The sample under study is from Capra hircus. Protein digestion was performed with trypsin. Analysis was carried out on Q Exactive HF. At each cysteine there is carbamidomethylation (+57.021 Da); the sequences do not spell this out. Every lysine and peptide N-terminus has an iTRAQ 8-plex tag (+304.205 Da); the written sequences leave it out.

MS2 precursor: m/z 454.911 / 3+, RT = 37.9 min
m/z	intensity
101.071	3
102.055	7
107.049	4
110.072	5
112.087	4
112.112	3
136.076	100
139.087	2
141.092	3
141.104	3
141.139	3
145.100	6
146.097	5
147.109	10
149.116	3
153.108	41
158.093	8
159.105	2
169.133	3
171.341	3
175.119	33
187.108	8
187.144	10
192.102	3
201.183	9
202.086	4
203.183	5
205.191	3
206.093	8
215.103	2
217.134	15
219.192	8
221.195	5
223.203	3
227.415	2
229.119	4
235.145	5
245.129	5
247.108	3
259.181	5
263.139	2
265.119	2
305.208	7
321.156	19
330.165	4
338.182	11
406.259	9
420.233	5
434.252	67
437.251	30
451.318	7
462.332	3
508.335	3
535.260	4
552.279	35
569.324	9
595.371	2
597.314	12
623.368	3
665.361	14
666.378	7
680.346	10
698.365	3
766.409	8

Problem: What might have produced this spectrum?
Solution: EYTLDVYR
Match confidence: very strong

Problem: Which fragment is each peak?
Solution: 102.055 -> imm(E), 112.087 -> imm(R-NH3), 136.076 -> imm(Y), 158.093 -> y1-NH3+, 175.119 -> y1+, 187.108 -> int(DV-CO), 215.103 -> int(DV), 229.119 -> int(LD), 235.145 -> int(VY-CO), 247.108 -> int(YT-H2O), 263.139 -> int(VY), 265.119 -> int(YT), 321.156 -> y2-NH3+, 330.165 -> int(TLD), 338.182 -> y2+, 406.259 -> a1+, 434.252 -> b1+, 437.251 -> y3+, 552.279 -> y4+, 569.324 -> a2+, 597.314 -> b2+, 665.361 -> y5+, 698.365 -> b3+, 766.409 -> y6+

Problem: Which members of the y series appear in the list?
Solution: y1, y2, y3, y4, y5 and y6.